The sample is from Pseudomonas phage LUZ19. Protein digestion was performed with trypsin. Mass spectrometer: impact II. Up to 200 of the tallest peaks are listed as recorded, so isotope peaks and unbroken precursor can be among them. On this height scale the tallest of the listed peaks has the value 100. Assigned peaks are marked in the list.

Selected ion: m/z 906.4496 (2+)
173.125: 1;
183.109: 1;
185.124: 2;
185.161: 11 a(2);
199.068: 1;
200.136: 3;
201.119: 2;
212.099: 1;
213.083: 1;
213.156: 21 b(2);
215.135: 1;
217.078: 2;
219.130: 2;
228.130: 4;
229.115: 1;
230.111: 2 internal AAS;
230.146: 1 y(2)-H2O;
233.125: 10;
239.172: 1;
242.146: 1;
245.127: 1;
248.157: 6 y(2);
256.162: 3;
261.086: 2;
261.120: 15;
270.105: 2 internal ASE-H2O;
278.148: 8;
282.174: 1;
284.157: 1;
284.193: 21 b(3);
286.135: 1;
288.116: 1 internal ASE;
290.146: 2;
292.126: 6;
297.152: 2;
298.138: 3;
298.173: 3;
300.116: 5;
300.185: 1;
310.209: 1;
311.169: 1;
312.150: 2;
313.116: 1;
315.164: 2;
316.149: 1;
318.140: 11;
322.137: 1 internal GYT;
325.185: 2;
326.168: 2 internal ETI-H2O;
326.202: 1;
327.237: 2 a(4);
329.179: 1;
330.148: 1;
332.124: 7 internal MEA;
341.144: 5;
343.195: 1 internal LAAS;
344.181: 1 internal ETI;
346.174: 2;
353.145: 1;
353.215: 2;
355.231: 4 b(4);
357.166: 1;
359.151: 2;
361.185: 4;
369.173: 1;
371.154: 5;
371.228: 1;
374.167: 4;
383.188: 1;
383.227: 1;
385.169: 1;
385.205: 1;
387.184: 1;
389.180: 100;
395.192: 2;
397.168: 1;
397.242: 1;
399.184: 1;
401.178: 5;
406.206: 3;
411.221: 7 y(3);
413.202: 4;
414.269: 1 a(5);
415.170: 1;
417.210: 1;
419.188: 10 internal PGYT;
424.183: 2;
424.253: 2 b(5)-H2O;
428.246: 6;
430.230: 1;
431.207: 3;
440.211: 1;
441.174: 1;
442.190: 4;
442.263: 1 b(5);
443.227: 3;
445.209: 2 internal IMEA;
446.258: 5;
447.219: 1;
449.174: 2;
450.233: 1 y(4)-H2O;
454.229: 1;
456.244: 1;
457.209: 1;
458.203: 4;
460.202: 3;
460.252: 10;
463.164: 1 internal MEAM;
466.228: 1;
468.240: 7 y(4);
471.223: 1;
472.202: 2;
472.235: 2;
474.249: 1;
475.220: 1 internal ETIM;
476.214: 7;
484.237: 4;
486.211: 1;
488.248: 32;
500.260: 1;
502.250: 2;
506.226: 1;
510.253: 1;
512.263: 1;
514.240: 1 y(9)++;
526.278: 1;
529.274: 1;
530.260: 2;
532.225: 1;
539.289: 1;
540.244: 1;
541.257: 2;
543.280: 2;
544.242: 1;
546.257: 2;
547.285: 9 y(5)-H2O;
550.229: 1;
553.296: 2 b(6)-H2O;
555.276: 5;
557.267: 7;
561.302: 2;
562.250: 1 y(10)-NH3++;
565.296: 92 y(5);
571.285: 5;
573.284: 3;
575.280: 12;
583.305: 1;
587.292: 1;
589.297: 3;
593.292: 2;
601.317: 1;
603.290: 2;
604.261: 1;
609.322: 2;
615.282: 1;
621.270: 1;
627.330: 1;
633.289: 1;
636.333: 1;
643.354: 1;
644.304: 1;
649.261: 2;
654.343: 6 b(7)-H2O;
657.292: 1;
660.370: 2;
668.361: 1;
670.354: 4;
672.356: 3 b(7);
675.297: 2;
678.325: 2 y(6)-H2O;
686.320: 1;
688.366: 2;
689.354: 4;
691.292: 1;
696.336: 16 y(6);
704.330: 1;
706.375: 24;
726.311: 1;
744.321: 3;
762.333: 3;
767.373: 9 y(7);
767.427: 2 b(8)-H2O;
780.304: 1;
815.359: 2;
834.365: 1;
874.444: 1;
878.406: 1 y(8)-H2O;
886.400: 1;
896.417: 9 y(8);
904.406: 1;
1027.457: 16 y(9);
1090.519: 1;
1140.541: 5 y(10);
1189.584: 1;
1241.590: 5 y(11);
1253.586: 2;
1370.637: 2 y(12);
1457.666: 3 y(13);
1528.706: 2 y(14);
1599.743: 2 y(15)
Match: VLAASETIMEAMPGYTK (confidence 0.99)
Modifications: none
Molecular formula: C79H130N18O26S2
Mass error: +0.1 ppm
Backbone bonds with an ion: 14 of 16
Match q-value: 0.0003
Protein match: Internal virion protein (gp37, A9J7C5)
Observed mass: 1810.885 Da